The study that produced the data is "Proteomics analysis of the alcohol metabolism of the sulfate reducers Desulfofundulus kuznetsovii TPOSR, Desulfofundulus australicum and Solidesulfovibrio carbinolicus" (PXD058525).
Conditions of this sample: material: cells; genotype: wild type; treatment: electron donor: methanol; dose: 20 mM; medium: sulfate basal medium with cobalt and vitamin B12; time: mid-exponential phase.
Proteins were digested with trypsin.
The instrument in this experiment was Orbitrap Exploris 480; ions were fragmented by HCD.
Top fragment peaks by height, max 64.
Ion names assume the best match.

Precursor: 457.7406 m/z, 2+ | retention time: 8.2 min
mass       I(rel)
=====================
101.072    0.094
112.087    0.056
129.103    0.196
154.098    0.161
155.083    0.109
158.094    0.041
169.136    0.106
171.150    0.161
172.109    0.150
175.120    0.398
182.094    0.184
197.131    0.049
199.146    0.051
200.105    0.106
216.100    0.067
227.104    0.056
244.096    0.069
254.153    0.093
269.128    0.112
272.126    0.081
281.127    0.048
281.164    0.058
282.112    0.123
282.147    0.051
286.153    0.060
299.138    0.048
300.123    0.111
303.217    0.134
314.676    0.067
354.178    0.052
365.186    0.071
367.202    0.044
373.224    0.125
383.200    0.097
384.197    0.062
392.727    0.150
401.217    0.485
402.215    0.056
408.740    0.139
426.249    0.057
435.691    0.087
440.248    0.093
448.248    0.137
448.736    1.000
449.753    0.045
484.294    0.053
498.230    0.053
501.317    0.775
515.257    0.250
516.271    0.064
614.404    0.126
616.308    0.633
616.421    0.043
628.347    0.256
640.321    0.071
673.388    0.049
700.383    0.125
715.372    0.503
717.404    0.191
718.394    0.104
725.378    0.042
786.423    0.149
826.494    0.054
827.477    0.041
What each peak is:
ion	m/z
a(1)	101.07
imm R-NH3	112.09
y(1)-NH3	158.09
a(2)	172.11
y(1)	175.12
b(2)-H2O	182.09
b(2)	200.11
int TN	216.10
int PE	227.10
b(3)-H2O	281.16
b(3)-NH3	282.15
y(2)-H2O	286.15
b(4)-NH3	383.20
y(3)-NH3	384.20
y(3)	401.22
parent-H2O++	448.74
y(4)-NH3	498.23
y(4)	515.26
y(5)	616.31
y(6)	715.37
y(7)	786.42
Candidate: QAVTNPER 99%
Mods: none | Explained intensity: 49% | Bonds covered: 6 of 7 | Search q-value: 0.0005 | From protein: Chaperone protein DnaK (dnaK, A0A4P6HJ80) | Observed mass: 913.467 Da | Order taken from the database: P6-E7